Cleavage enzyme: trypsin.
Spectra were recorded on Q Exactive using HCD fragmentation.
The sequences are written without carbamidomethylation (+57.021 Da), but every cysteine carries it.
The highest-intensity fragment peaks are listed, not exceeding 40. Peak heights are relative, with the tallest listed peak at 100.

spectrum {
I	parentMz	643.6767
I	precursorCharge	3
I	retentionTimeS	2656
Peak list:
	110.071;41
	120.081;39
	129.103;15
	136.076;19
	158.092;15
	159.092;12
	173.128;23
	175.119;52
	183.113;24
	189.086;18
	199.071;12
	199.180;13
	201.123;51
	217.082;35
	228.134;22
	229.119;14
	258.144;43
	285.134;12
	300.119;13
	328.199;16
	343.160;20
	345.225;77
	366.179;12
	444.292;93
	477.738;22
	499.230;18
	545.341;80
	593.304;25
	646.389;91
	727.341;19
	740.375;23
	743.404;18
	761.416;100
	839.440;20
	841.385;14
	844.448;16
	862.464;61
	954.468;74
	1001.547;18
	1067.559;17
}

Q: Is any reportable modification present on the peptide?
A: No, nothing to report.

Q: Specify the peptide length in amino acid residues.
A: Residues: 17.

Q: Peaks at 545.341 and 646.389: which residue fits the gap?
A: The step is 101.048; threonine (T) has residue mass 101.048 and matches it.

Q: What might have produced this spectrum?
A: LNDLHFVDITDTTVGLR
Estimated probability: 0.99

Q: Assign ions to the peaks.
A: {"110.071": "immonium H", "120.081": "immonium F", "158.092": "y1-NH3", "173.128": "internal TV-CO", "175.119": "y1", "183.113": "internal TV-H2O", "189.086": "internal TD-CO", "199.071": "internal TD-H2O", "201.123": "internal TV", "217.082": "internal TD", "228.134": "b2", "229.119": "internal DL", "258.144": "internal TVG", "285.134": "internal HF", "328.199": "y3-NH3", "343.160": "b3", "345.225": "y3", "366.179": "internal DLH", "444.292": "y4", "477.738": "b8(2+)", "499.230": "internal HFVD", "545.341": "y5", "593.304": "b5", "646.389": "y6", "740.375": "b6", "743.404": "y7-H2O", "761.416": "y7", "839.440": "b7", "844.448": "y8-H2O", "862.464": "y8", "954.468": "b8", "1067.559": "b9"}